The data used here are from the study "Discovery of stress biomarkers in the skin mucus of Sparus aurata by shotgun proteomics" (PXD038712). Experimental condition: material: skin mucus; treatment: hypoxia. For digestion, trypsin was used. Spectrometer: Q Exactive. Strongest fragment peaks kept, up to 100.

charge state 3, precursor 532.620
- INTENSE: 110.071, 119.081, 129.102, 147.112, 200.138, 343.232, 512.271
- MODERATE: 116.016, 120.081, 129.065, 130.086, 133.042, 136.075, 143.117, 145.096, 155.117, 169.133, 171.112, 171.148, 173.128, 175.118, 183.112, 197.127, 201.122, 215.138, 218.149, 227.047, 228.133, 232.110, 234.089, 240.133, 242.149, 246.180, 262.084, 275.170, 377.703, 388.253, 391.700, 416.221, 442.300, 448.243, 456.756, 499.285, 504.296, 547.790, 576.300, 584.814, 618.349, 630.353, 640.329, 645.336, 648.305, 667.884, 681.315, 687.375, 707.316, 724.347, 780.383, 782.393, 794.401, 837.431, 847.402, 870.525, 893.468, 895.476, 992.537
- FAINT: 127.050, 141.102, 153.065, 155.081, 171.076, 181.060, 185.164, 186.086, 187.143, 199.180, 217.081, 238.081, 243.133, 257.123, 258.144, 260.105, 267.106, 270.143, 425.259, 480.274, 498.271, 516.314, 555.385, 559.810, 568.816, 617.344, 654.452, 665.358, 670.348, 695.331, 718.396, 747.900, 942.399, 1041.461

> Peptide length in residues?
Length: 14 residues.

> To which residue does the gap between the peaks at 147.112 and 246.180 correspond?
The distance between the peaks is 99.068, which fits the residue mass of valine (V), 99.068.

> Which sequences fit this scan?
TC(cam)VVEHSEVLVPVK
Confidence: very strong

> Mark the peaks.
mz,ion
147.11,y1
246.18,y2
343.23,y3
442.30,y4
555.39,y5
654.45,y6
870.53,y8
504.30,y9^2
568.82,y10^2
618.35,y11^2
667.88,y12^2
747.90,y13^2
262.08,b2
942.40,b8
1041.46,b9
129.10,y1-H2O
130.09,y1-NH3
559.81,y10-H2O^2
234.09,a2
110.07,H immonium
133.04,C(cam) immonium